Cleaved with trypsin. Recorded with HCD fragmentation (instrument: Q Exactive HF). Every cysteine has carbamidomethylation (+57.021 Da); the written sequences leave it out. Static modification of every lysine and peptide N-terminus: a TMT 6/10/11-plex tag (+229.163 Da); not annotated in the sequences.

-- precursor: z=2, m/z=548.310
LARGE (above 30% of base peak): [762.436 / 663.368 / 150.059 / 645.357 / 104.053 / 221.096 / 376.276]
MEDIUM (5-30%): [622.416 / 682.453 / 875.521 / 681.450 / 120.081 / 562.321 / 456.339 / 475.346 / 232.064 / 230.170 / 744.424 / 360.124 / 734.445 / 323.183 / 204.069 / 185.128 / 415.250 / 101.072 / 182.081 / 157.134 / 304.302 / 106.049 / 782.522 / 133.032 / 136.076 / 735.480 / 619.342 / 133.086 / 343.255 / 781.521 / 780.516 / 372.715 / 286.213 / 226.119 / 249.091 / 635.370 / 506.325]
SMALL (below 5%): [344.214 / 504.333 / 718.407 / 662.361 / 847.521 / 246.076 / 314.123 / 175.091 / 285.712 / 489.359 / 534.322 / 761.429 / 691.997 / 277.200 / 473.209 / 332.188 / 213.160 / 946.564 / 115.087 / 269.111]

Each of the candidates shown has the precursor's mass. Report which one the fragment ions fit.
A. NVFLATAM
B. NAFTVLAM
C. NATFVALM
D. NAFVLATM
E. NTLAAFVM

(B)

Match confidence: confident, 99%
Peak identities: 150.059 (y1), 221.096 (y2), 344.214 (b1), 415.250 (b2), 562.321 (b3), 663.368 (b4), 762.436 (b5), 875.521 (b6), 946.564 (b7), 645.357 (b4-H2O), 744.424 (b5-H2O), 534.322 (a3), 635.370 (a4), 734.445 (a5), 847.521 (a6), 157.134 (internal LA-CO), 185.128 (internal LA), 213.160 (internal VL), 104.053 (immonium M), 120.081 (immonium F), 230.170 (tag ion)